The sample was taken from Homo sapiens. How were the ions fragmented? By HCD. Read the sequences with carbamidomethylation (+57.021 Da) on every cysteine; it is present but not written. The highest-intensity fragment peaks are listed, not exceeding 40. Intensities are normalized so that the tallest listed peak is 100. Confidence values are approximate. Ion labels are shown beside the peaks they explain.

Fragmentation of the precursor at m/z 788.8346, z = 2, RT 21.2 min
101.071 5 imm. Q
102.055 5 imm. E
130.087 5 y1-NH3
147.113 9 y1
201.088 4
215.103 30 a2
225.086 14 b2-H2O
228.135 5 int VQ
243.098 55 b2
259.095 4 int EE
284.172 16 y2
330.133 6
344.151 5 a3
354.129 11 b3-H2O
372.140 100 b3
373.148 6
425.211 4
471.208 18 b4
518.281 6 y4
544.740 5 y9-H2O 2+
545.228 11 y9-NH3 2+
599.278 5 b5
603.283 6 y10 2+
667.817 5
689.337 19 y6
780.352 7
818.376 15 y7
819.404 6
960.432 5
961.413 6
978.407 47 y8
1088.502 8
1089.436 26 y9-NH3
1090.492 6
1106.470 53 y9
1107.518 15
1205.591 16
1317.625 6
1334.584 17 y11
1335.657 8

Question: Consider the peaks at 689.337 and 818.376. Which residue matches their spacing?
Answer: Spacing 129.039 -> glutamate (E), residue mass 129.043.

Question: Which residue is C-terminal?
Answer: Residue: lysine (K).

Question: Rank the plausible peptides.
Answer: (ac)-AEEVQCEGNSFHK
Estimated confidence: high

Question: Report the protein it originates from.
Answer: Cysteine and glycine-rich protein 1 (CSRP1, P21291), residues 20 to 32.

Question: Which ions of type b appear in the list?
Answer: b2, b3, b4 and b5.

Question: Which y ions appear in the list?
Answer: y1, y2, y4, y6, y7, y8, y9, y10 and y11.